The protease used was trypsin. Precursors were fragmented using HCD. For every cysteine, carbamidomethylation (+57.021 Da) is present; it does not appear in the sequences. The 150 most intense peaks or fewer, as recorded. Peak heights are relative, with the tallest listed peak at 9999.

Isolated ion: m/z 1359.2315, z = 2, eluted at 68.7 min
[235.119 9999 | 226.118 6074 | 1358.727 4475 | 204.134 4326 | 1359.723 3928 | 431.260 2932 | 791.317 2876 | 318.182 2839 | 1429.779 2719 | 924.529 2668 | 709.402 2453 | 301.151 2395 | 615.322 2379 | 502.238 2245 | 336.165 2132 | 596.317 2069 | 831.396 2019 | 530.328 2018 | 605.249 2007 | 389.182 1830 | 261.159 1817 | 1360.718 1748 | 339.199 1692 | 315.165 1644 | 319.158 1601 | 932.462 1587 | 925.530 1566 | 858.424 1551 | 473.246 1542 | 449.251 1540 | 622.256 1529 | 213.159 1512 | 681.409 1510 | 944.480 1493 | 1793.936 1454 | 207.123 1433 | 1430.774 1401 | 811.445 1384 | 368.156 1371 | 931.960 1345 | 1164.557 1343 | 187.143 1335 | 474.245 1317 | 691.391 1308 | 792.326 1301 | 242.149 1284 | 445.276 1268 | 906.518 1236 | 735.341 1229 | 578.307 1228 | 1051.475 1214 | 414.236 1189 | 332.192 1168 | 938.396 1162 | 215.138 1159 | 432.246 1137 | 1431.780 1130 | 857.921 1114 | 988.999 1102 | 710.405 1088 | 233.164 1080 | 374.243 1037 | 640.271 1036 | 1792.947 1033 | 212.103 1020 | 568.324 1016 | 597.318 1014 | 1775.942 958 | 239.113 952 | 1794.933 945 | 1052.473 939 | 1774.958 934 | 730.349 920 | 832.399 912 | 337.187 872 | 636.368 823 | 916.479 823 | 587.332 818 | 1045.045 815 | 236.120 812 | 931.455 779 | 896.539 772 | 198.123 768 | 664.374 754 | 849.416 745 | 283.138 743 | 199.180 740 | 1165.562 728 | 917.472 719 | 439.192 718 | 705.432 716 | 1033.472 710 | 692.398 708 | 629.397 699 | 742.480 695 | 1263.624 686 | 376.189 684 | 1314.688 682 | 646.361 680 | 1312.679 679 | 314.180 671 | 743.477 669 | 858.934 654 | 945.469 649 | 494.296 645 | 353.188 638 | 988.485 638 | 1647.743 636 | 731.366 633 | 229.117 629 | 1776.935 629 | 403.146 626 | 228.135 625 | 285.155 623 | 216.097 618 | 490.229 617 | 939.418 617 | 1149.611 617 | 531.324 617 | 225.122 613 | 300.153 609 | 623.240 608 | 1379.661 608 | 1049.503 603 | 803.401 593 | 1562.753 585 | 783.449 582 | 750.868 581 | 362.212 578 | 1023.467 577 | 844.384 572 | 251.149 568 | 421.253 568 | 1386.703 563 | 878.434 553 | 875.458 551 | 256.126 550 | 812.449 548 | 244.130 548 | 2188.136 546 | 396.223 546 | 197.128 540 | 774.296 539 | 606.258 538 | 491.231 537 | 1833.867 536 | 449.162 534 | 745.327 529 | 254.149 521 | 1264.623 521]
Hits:
1) SKPHTLFLPQ(deam)YTDADFILVVLNGK	more likely than not
Measured neutral mass: 2716.448 Da
Explained peaks:
* 198.123 = b2-H2O
* 204.134 = y2
* 285.155 = int(LNG)
* 301.151 = y3-NH3
* 318.182 = y3
* 336.165 = int(PHT)
* 374.243 = int(LFL)
* 376.189 = int(DFI)
* 403.146 = int(TDAD)
* 414.236 = y4-NH3
* 431.260 = y4
* 449.251 = int(PHTL)
* 530.328 = y5
* 596.317 = int(PHTLF)
* 597.318 = int(PHTLF) M+1
* 629.397 = y6
* 646.361 = b6-H2O
* 664.374 = b6
* 709.402 = int(PHTLFL)
* 710.405 = int(PHTLFL) M+1
* 742.480 = y7
* 743.477 = y7 M+1
* 783.449 = a7
* 811.445 = b7
* 812.449 = b7 M+1
* 849.416 = b15-H2O^2
* 858.424 = b15^2
* 896.539 = a8
* 906.518 = b8-H2O
* 924.529 = b8
* 925.530 = b8 M+1
* 931.960 = b16^2
* 932.462 = b16^2 M+1
* 988.485 = b17^2
* 1045.045 = b18^2
* 1793.936 = y16
* 1794.933 = y16 M+1
* 2188.136 = b19